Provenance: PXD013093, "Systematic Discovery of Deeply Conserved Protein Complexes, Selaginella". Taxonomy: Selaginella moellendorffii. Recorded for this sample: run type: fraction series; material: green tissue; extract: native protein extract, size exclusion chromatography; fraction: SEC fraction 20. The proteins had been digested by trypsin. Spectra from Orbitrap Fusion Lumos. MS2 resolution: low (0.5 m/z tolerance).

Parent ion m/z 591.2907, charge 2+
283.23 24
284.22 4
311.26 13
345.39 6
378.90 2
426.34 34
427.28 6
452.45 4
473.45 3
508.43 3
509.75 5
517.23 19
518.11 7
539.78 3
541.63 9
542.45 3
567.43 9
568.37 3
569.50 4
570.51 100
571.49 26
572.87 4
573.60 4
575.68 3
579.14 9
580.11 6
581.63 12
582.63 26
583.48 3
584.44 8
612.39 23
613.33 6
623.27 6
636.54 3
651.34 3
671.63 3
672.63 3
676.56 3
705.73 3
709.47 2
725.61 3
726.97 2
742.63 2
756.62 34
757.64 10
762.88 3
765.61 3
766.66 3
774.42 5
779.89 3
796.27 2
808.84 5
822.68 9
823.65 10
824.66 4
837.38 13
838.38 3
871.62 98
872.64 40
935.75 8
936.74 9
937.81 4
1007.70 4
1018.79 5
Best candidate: YFDWPQGLR - confident
Modifications: none
Elemental formula: C57H76N14O14
Calculated mass: 1180.5665 Da
Error: +0.3 ppm
Intensity explained: 69%
Bond coverage: 6 of 8
Annotated peaks: 283.23 is a2; 311.26 is b2; 345.39 is y3; 378.90 is y6^2; 426.34 is b3; 427.28 is b3 iso1; 473.45 is y4; 570.51 is y5; 571.49 is y5 iso1; 582.63 is precursor-18^2; 584.44 is a4; 612.39 is b4; 613.33 is b4 iso1; 709.47 is b5; 756.62 is y6; 757.64 is y6 iso1; 837.38 is b6; 838.38 is b6 iso1; 871.62 is y7; 872.64 is y7 iso1; 1007.70 is b8